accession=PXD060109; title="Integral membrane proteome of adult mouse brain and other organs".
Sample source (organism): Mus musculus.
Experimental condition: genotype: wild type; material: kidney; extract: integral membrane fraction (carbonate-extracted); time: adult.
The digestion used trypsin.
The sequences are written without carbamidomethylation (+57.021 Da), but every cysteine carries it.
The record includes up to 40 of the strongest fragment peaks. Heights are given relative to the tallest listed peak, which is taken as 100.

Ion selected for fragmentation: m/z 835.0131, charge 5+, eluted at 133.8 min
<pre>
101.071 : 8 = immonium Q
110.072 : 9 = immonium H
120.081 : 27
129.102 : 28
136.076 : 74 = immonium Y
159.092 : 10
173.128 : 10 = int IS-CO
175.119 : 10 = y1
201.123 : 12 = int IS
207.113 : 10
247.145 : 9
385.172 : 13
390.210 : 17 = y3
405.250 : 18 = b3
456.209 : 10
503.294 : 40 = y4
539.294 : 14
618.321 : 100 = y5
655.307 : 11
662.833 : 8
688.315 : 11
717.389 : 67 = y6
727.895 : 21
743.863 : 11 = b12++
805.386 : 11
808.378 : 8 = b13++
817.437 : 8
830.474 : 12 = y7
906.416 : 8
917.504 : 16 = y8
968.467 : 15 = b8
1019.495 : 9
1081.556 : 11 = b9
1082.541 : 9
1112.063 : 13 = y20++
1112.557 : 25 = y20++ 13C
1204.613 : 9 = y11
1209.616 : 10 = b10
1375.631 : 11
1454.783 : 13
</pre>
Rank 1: KLYPSESYLQNYEVAYPDCSPVHLISEASLVDLNTR (prob. 0.90)
Modifications: only the fixed ones; Formula: C186H284N46O61S; Error: +0.8 ppm; Explained intensity: 67%; Bond coverage: 15 of 35; Protein match: Mitochondrial amidoxime reducing component 2 (Mtarc2, Q922Q1); Protein's organism: Mus musculus; Neutral mass: 4170.029 Da; Order not fixed by the main ion series: K1-Y3, P4-Y8, N11-Y12, V14-Y16, P17-I25, S26-A28, N34-T35